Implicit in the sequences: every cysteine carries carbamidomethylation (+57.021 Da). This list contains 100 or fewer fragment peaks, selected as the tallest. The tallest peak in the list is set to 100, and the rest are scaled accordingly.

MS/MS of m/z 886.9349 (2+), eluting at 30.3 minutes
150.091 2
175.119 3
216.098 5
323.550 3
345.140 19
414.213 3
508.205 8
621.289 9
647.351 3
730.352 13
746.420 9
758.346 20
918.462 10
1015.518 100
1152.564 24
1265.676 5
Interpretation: TNEYLHPGDVAAQTTR (99%)
Modifications: none; Matched intensity: 98%; Backbone bonds with an ion: 9 of 15; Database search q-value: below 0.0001; Residues whose order the peaks leave open: T1-N2, G8-D9, A11-T15
Explained peaks:
175.119 y1+
647.351 y6+
746.420 y7+
918.462 y9+
1015.518 y10+
1152.564 y11+
1265.676 y12+
216.098 b2+
345.140 b3+
508.205 b4+
621.289 b5+
758.346 b6+
730.352 a6+
414.213 internal-YLH

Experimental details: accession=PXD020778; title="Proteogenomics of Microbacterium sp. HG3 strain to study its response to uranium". The sample analysed here came from Microbacterium sp. Recorded for this sample: strain: HG3. The enzyme used for digestion was trypsin. Spectrometer: Q Exactive HF.